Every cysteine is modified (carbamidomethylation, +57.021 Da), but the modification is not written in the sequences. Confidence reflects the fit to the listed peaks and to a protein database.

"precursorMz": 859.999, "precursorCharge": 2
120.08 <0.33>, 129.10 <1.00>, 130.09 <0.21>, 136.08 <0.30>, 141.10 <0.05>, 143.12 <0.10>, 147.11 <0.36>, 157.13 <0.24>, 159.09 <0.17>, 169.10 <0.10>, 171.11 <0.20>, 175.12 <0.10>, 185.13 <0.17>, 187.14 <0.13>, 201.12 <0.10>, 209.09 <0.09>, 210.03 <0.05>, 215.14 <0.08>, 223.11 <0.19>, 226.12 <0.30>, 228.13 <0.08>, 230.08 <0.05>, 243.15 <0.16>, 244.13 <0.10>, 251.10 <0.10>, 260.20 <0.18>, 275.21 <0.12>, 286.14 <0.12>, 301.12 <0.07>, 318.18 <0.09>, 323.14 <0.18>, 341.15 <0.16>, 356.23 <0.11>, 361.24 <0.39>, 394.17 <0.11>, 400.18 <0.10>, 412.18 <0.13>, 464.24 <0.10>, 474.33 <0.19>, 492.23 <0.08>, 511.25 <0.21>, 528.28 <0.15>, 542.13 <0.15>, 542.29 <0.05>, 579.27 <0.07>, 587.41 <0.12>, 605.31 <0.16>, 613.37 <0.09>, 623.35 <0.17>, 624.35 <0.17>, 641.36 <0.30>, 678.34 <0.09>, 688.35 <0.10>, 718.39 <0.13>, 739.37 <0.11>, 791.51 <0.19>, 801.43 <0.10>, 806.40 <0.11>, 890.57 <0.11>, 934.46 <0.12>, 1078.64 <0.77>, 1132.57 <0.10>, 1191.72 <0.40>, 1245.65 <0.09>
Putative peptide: VADNKIGMVGFLITLK 99%
Modifications: none
Molecular formula: C79H135N19O21S
Calculated monoisotopic mass: 1717.9801 Da
Explained intensity: 62%
Interpreted peaks:
120.08 <0.33> (imm. F), 129.10 <1.00> (y1-18), 130.09 <0.21> (y1-17), 136.08 <0.30> (?), 141.10 <0.05> (?), 143.12 <0.10> (a2), 147.11 <0.36> (y1), 157.13 <0.24> (?), 159.09 <0.17> (?), 169.10 <0.10> (?), 171.11 <0.20> (b2), 175.12 <0.10> (?), 185.13 <0.17> (?), 187.14 <0.13> (int. IT-28), 201.12 <0.10> (?), 209.09 <0.09> (?), 210.03 <0.05> (?), 215.14 <0.08> (int. IT), 223.11 <0.19> (?), 226.12 <0.30> (?), 228.13 <0.08> (?), 230.08 <0.05> (int. DN), 243.15 <0.16> (int. NK), 244.13 <0.10> (?), 251.10 <0.10> (?), 260.20 <0.18> (y2), 275.21 <0.12> (?), 286.14 <0.12> (b3), 301.12 <0.07> (int. ADN), 318.18 <0.09> (int. GFL), 323.14 <0.18> (?), 341.15 <0.16> (?), 356.23 <0.11> (int. NKI), 361.24 <0.39> (y3), 394.17 <0.11> (?), 400.18 <0.10> (b4), 412.18 <0.13> (?), 464.24 <0.10> (?), 474.33 <0.19> (y4), 492.23 <0.08> (?), 511.25 <0.21> (b5-17), 528.28 <0.15> (b5), 542.13 <0.15> (?), 542.29 <0.05> (?), 579.27 <0.07> (?), 587.41 <0.12> (y5), 605.31 <0.16> (?), 613.37 <0.09> (a6), 623.35 <0.17> (b6-18), 624.35 <0.17> (b6-17), 641.36 <0.30> (b6), 678.34 <0.09> (?), 688.35 <0.10> (?), 718.39 <0.13> (?), 739.37 <0.11> (?), 791.51 <0.19> (y7), 801.43 <0.10> (?), 806.40 <0.11> (?), 890.57 <0.11> (y8), 934.46 <0.12> (?), 1078.64 <0.77> (y10), 1132.57 <0.10> (b11), 1191.72 <0.40> (y11), 1245.65 <0.09> (b12)

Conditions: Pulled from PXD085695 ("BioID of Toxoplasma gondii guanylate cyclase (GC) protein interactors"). organism=Toxoplasma gondii RH. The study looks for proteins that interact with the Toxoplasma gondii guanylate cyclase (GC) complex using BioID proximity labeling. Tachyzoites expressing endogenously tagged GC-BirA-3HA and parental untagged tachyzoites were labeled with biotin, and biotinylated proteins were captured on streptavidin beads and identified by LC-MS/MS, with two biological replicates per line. Sample conditions: strain: RH; material: tachyzoites (purified from human foreskin fibroblasts); treatment: biotin 160 µM; time: 18 h; medium: D10 medium on human foreskin fibroblasts; extract: streptavidin pull-down of biotinylated proteins, on-bead trypsin digest. Digested with trypsin. Data were collected on Q Exactive.